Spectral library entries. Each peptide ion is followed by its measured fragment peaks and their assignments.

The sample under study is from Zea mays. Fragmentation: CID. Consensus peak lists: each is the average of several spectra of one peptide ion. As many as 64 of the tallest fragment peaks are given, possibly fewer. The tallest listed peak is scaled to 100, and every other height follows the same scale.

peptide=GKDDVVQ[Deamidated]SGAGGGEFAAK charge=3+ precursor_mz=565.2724
951.44 (15) = y11, 887.40 (18) = b9, 870.39 (12) = b9-NH3
869.39 (6) = b9-H2O, 864.41 (17) = y10, 859.37 (9)
807.38 (12) = y9, 794.36 (5), 788.34 (6)
743.35 (10) = b7, 736.35 (100) = y8, 681.34 (7)
679.33 (30) = y7, 622.31 (16) = y6, 614.31 (30) = b6
596.29 (6) = b6-H2O, 586.31 (8) = a6, 515.24 (22) = b5
436.25 (13) = y4
Conf.: confident

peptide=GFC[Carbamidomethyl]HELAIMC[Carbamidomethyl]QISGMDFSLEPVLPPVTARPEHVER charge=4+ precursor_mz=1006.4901
1349.55 (5), 1319.09 (3), 1282.63 (14) = y23(2+) M+1
1282.14 (7) = y23(2+), 1240.13 (13), 1238.62 (7) = y22(2+)
1219.49 (7) = b10, 1211.11 (4), 1210.13 (5) = y21(2+)
1163.99 (34) = b20(2+), 1145.09 (11) = y20(2+) M+1, 1144.61 (7) = y20(2+)
1100.47 (7), 1099.45 (4) = b19(2+), 1090.96 (5) = b19-NH3(2+)
1090.95 (7), 1087.07 (10) = y19(2+), 1060.47 (10) = b9 M+1
1059.47 (9) = b9, 1042.93 (11) = b18(2+), 1033.93 (8) = b18-H2O(2+)
1032.83 (6), 1016.56 (11), 1013.54 (21) = y18(2+)
1009.17 (6), 1008.51 (6), 1002.73 (15) = precursor-NH3(4+) M+2
1002.48 (5) = precursor-NH3(4+) M+1, 1002.23 (5) = precursor-NH3(4+), 1000.42 (12)
999.91 (10), 989.48 (7), 970.03 (21) = y17(2+)
944.82 (4), 943.37 (4), 930.44 (9)
928.43 (13) = b8, 926.88 (9), 926.37 (9)
913.49 (42) = y16(2+), 868.36 (9) = b15(2+), 855.44 (8)
848.97 (100) = y15(2+), 841.43 (6), 832.45 (5)
815.34 (13) = b7, 793.85 (4) = b14-H2O(2+), 774.33 (9) = b13(2+)
752.41 (7), 750.91 (7) = y13(2+), 731.82 (12)
730.82 (10) = b12(2+), 717.83 (6), 716.82 (5)
694.37 (13) = y12(2+), 674.78 (14) = b11(2+) M+1, 674.28 (11) = b11(2+)
631.21 (6) = b5, 614.78 (5), 609.33 (4) = y16(3+)
566.65 (13) = y15(3+) M+1, 566.31 (10) = y15(3+), 375.18 (5) = y6-NH3(2+)
Conf.: confident

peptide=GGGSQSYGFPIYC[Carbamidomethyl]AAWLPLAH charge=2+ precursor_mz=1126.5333
1658.62 (13), 1617.80 (13), 1616.82 (13)
1411.70 (52) = y12, 1375.55 (12), 1274.25 (18)
1257.67 (15), 1201.57 (24) = y10, 1133.47 (12)
1129.00 (56), 1120.06 (15), 1119.00 (17)
1118.52 (20), 1117.46 (19), 1098.00 (13) = y20(2+)
1053.49 (13), 1051.46 (26) = b11, 1039.52 (14) = y9 M+1
1038.52 (13) = y9, 1021.39 (14), 1006.50 (14)
999.95 (14), 940.41 (12), 938.38 (17) = b10
934.44 (16), 922.81 (14), 910.42 (17)
878.49 (12) = y8, 862.42 (12), 841.33 (100) = b9
823.32 (54) = b9-H2O, 821.33 (16), 813.35 (18) = a9
807.44 (17) = y7, 806.32 (20), 802.45 (22)
798.41 (17), 738.42 (24), 737.39 (16) = y6 M+1
736.40 (46) = y6, 709.45 (15), 696.28 (22)
694.27 (44) = b8, 676.27 (12) = b8-H2O, 658.25 (12)
642.31 (14), 637.25 (35) = b7, 620.22 (15) = b7-NH3
609.25 (14) = a7, 601.35 (16), 601.23 (20)
562.21 (14), 557.19 (15), 550.33 (43) = y5
472.28 (18), 456.18 (51) = b6-H2O, 444.21 (13)
443.20 (13), 440.19 (12), 437.24 (78) = y4
387.16 (12) = b5, 360.15 (20) = int(GSQS), 340.19 (13) = y3
311.09 (12)
Conf.: confident